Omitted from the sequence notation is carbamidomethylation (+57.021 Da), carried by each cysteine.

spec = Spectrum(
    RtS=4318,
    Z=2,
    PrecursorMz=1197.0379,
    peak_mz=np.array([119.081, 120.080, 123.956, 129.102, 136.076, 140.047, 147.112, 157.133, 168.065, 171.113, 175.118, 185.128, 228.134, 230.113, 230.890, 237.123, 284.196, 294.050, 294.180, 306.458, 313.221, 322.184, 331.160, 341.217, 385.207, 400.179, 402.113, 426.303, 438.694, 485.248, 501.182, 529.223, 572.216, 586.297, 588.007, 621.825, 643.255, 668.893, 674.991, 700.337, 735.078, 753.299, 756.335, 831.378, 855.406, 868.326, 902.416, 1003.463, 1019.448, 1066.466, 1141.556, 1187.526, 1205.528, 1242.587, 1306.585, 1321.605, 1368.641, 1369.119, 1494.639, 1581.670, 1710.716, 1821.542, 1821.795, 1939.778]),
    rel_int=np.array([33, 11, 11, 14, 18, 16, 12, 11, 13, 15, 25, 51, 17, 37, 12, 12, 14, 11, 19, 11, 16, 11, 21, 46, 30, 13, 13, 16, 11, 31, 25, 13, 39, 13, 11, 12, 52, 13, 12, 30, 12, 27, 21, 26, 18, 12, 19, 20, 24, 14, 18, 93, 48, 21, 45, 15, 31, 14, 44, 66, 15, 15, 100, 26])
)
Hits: {"IAVGIDNESGMTW(ox)TAMNTYFR": "80%", "IAVGIDNESGMTWTAM(ox)NTYFR": "5%"}
The fragments leave the site open.
From protein: Cytolysin tenebrosin-B (P30834) | Position in protein: 68-88 | Precursor neutral mass: 2392.061 Da
Peaks accounted for under the best match: 1187.526 y9-H2O+, 1581.670 y13+, 185.128 b2+, 1205.528 y9+, 341.217 b4+, 1306.585 y10+, 1494.639 y12+, 485.248 y3+, 700.337 y5+, 385.207 VGID internal, 831.378 y6+, 1939.778 y16+, 175.118 y1+, 1003.463 y8+, 902.416 y7+, 136.076 imm Y, 228.134 AVG internal, 313.221 a4+, 171.113 AV internal, 1710.716 y14+, 284.196 b3+, 586.297 y4+, 400.179 GIDN internal, 157.133 a2+, 120.080 imm F, 322.184 y2+

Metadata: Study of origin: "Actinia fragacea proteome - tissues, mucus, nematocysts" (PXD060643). The sample comes from Actinia fragacea. For digestion, trypsin was used. Instrument of acquisition: Q Exactive HF.